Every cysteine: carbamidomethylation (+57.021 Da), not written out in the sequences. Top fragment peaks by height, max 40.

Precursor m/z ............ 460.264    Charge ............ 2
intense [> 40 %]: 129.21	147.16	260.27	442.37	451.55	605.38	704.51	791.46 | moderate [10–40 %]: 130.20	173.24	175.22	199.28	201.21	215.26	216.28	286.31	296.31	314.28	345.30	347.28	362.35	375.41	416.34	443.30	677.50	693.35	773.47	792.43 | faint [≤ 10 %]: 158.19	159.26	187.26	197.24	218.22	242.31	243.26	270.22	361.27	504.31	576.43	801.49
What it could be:
- KSVTELSR (99%)
Mods: none | Observed mass: 918.513 Da | Stretches of unproven order: L6-S7
Annotated peaks: 175.22 (y1 +R); 375.41 (y3 +LS); 504.31 (y4 +E); 605.38 (y5 +T); 704.51 (y6 +V); 791.46 (y7 +S); 416.34 (b4); 158.19 (y1-NH3); 773.47 (y7-H2O); 199.28 (b2-NH3); 451.55 (parent-H2O^2+); 792.43 (y7 isotope)

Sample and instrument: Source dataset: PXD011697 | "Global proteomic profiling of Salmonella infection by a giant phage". Organism(s): Salmonella phage SPN3US. Sample conditions: material: cells; medium: M9CA medium with glucose. Proteins were digested with trypsin. The instrument used was Orbitrap Fusion Lumos. Fragments were measured at unit resolution, so match them within 0.5 m/z.